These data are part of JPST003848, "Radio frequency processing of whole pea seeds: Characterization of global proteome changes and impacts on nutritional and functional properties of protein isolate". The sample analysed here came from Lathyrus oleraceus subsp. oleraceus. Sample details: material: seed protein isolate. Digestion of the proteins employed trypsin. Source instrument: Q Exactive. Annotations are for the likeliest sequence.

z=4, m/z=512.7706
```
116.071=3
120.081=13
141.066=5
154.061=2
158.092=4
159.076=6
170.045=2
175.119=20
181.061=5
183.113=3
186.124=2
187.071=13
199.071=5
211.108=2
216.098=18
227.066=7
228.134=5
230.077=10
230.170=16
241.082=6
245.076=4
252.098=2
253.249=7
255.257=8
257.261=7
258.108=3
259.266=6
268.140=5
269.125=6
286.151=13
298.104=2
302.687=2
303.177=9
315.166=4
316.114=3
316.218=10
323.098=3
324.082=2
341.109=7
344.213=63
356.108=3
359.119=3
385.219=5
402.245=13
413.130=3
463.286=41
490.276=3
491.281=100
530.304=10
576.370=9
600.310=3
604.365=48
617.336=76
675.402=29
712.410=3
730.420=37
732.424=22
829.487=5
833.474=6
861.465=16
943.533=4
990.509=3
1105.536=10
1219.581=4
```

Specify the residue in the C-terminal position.
R (arginine).

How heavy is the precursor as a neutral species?
2047.053 Da = 4 × (m/z − 1.00728).

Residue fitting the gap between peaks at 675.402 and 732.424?
Difference 57.022, in line with glycine (G) (residue mass 57.021).

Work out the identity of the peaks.
b2 = 491.281, y5 = 617.336, b1 = 344.213, b3 = 604.365, a2 = 463.286, y6 = 730.420, b4 = 675.402, b5 = 732.424, y1 = 175.119, internal-SQ = 216.098, b6 = 861.465, tag ion = 230.170, internal-GE = 187.071, y2-17 = 286.151, F immonium = 120.081, y3 = 402.245, a1 = 316.218, b8 = 1105.536, internal-DN = 230.077, y4 = 530.304, y2 = 303.177, a3 = 576.370, internal-EDN-18 = 341.109, internal-ED-18 = 227.066, internal-GE-28 = 159.076, a6 = 833.474, y7 = 829.487, y3-17 = 385.219, internal-QV = 228.134, y8 = 943.533, y1-17 = 158.092, internal-SQV = 315.166, b9 = 1219.581, internal-ED = 245.076, internal-EDN = 359.119, y6-18 = 712.410, internal-GEE = 316.114, internal-AGE = 258.108, b7 = 990.509, y5-17 = 600.310, internal-GEE-18 = 298.104

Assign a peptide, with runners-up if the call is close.
[+229.1629]-NFLAGEEDNVISQVQR
Confidence in the match: very high

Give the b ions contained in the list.
b1, b2, b3, b4, b5, b6, b7, b8 and b9.